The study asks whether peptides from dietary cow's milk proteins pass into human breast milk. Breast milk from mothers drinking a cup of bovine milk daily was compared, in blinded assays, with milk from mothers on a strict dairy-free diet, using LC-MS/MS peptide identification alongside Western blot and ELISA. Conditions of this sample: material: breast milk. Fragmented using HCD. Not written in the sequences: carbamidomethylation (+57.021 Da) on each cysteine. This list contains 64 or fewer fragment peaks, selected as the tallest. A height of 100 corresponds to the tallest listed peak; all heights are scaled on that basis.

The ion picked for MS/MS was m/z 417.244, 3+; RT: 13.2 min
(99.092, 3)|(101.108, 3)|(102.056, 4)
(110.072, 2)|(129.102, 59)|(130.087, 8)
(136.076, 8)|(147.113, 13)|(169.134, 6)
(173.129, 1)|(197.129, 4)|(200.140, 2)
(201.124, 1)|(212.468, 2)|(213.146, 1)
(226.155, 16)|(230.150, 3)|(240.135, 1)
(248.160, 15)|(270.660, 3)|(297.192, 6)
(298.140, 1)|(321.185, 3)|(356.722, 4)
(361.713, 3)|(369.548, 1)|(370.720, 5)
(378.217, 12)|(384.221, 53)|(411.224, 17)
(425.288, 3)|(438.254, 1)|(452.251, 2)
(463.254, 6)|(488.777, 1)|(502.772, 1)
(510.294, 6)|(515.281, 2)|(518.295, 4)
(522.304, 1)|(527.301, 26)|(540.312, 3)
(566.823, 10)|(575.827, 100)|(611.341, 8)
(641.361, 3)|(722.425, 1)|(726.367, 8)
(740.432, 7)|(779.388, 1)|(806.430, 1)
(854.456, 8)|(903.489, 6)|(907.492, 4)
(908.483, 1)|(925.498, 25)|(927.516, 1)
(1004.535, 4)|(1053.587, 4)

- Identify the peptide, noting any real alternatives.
  VPKAKDTVYTK
Confidence: high

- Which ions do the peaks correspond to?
  101.11 Imm-K; 129.10 y1-H2O; 130.09 y1-NH3; 136.08 Imm-Y; 147.11 y1; 169.13 a2; 173.13 int. TV-CO; 197.13 b2; 200.14 int. KA; 201.12 int. TV; 226.16 int. PK; 230.15 y2-H2O; 248.16 y2; 297.19 int. PKA; 361.71 b7-H2O(2+); 370.72 b7(2+); 384.22 y10(3+); 411.22 y3; 425.29 int. PKAK; 463.25 y8(2+); 510.29 y4; 518.30 y9-H2O(2+); 527.30 y9(2+); 540.31 int. PKAKD; 566.82 y10-H2O(2+); 575.83 y10(2+); 611.34 y5; 641.36 int. PKAKDT; 722.43 b7-H2O; 726.37 y6; 740.43 b7; 854.46 y7; 907.49 y8-H2O; 908.48 y8-NH3; 925.50 y8; 1053.59 y9